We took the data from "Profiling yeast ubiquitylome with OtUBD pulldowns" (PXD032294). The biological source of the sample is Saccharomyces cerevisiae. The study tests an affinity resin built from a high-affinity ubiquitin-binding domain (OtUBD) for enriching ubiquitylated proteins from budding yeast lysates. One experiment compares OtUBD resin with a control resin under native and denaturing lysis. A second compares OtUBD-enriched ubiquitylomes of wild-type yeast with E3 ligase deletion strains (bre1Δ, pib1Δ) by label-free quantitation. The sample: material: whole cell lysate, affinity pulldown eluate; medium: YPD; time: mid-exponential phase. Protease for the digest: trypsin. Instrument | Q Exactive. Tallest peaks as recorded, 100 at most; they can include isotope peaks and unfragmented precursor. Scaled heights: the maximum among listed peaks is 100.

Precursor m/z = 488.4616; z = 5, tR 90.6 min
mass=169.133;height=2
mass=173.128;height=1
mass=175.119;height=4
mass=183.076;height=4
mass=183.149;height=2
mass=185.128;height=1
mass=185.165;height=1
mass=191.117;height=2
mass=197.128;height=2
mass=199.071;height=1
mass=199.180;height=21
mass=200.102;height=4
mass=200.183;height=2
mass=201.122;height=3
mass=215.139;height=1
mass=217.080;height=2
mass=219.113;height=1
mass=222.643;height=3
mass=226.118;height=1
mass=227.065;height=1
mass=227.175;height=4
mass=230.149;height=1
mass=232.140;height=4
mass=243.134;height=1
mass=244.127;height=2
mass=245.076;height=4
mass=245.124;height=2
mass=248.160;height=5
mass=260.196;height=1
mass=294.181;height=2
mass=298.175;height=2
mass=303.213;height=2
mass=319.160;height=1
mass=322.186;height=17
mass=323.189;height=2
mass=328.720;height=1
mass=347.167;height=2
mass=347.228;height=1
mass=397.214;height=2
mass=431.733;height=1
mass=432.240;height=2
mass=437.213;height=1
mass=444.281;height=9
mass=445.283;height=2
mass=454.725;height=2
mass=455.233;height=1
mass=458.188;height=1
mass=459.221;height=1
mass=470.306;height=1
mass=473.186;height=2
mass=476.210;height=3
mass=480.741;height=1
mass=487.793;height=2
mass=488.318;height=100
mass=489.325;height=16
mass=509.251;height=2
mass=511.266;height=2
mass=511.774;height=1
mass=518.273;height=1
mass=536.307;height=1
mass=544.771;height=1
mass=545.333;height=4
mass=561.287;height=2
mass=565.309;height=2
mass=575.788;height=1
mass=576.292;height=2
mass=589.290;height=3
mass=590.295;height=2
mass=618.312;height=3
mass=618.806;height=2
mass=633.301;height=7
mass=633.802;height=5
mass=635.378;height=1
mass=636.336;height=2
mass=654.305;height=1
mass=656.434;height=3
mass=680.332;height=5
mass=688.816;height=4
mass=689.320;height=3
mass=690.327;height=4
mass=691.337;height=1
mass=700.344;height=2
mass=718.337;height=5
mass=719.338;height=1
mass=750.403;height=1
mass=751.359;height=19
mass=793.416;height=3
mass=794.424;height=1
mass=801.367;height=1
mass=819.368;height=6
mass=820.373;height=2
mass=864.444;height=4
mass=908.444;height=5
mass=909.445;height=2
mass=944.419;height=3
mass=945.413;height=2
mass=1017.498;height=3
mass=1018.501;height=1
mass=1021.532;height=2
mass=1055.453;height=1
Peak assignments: 248.160 -> y2 +TK, 347.228 -> y3 +V, 444.281 -> y4 +P, 222.643 -> y4^2, 545.333 -> y5 +T, 185.128 -> b2 +AI, 230.149 -> y2-H2O, 455.233 -> b8-H2O^2, 445.283 -> y4 13C
Top hit: AIDKLQEELHKDASESVTPVTK (90%)
Modified residues: none
Formula: C105H176N28O38
Monoisotopic mass: 2437.2700 Da
Mass error: +0.6 ppm
Share of listed intensity explained: 7%
Backbone bonds with an ion: 5 of 21
Taxon: Saccharomyces cerevisiae
Precursor neutral mass: 2437.272 Da